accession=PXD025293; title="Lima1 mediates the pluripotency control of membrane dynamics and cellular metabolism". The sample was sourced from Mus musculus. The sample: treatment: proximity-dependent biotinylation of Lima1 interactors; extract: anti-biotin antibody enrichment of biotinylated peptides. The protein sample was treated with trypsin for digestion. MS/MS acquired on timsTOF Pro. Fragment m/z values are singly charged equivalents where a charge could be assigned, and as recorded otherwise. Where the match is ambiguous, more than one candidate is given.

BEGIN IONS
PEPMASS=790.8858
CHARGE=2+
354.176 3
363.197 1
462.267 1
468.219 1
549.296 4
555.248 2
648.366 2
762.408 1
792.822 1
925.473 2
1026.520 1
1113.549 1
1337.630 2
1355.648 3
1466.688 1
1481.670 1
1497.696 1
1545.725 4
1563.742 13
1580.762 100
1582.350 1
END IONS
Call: PQQNSTYNVSVSTR
Match probability: 0.99
PTMs: none | Calculated monoisotopic mass: 1579.7590 Da | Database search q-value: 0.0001 | Neutral mass: 1579.757 Da | Specificity: one end was not made by the enzyme | Residues the ladder does not order: P1-Q2, S12-R14
Interpreted peaks:
363.197  y3
462.267  y4
549.296  y5
648.366  y6
762.408  y7
925.473  y8
1026.520  y9
1113.549  y10
1355.648  y12
354.176  b3
468.219  b4
555.248  b5
1337.630  y12-H2O
1466.688  y13-NH3
1580.762  precursor